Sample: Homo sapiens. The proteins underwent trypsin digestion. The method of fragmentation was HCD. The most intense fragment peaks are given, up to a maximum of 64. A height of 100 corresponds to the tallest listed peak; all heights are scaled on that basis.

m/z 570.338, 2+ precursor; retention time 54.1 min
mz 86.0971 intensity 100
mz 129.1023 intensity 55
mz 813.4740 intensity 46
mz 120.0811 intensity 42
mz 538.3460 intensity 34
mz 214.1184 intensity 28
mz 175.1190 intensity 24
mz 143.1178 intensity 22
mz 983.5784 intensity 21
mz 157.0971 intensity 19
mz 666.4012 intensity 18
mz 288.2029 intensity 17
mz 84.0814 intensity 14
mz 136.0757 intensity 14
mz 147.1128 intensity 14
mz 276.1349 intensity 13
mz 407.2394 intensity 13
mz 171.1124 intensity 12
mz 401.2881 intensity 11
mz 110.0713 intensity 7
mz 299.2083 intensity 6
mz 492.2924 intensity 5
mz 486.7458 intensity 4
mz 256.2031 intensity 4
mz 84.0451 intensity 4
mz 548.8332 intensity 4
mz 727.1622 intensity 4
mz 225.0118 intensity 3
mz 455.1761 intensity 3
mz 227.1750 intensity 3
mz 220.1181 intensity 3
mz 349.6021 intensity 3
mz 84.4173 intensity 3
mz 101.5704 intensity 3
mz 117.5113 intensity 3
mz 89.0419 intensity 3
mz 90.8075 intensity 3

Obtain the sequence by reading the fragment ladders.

The precursor m/z of 570.338 at charge 2+ translates to a neutral mass of 1138.661 Da.

Start at 19.018 (water plus a proton) and follow the y series from the C-terminus:
y1 175.1190: +156.1012 = R
y2 288.2029: +113.0839 = L/I
y3 401.2881: +113.0852 = L/I
y4 538.3460: +137.0579 = H
y5 666.4012: +128.0552 = Q
y6 813.4740: +147.0728 = F
y8 983.5784: +170.1044 = a gap, perhaps A + V, or G + L/I
What remains between the final y ion and the whole peptide (MH+)? 156.09 = a gap, perhaps R, or G + V

b ladder as read from the N-terminus, with a proton (1.007) as the base:
b? 157.0971: +156.0898 = a gap, perhaps R, or G + V
b? 214.1184: +57.0213 = G

Given the precursor mass, the b ion at 214.1184 and the y ion at 813.4740 break bonds that are 113.08 apart: L/I

Partial sequence: {156.0898}GLFQHLLR. Each L may be isoleucine.

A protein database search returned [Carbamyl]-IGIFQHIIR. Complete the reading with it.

156.0898 Da is [Carbamyl]-I, whose residues add up to 156.090.
Whole peptide: calculated 1138.661 Da, measured 1138.661.

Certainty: secure, 99%
Interpreted peaks: immonium Q-NH3 = 84.0451, immonium L/I = 86.0971, immonium H = 110.0713, immonium F = 120.0811, a1 = 129.1023, int GI-CO = 143.1178, b1 = 157.0971, int GI = 171.1124, y1 = 175.1190, b2 = 214.1184, int II = 227.1750, int FQ = 276.1349, y2 = 288.2029, a3 = 299.2083, y3 = 401.2881, y6++ = 407.2394, y8++ = 492.2924, y4 = 538.3460, y5 = 666.4012, y6 = 813.4740, y8 = 983.5784